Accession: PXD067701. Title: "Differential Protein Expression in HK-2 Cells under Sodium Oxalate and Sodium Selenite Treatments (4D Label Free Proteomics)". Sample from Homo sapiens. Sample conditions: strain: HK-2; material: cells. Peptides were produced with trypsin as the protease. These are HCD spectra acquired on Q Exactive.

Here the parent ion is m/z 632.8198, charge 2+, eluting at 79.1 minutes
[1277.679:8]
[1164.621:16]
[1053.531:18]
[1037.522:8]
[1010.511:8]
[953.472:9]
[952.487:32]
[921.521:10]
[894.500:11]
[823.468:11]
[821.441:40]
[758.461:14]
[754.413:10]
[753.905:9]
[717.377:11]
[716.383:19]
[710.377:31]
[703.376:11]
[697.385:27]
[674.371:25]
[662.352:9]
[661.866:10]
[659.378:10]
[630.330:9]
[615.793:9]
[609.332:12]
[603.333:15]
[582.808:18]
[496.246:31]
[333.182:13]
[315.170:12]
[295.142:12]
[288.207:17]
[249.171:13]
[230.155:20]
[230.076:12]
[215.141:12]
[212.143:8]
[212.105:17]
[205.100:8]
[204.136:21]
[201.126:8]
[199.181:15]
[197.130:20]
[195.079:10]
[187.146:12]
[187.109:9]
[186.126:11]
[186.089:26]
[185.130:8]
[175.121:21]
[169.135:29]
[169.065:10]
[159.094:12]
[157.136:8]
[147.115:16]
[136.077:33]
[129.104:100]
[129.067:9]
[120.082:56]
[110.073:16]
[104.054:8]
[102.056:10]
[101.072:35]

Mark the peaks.
immonium F (120.082), y6 (821.441), y7 (952.487), y5 (674.371), y1 (175.121), y8 (1053.531), y2 (288.207), b2 (212.105), y4 (603.333), immonium W (159.094), b3-H2O (295.142), b2-NH3 (195.079), immonium E (102.056), immonium M (104.054)

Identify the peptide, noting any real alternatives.
1. NPTMFAWEIR 99%

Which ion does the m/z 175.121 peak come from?
m/z 175.121 is identified as y1, representing the last residue (R), charge 1+.

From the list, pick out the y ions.
y1, y2, y4, y5, y6, y7 and y8.

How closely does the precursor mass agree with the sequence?
The mass error is +14.2 ppm, as the calculated m/z is 632.8108.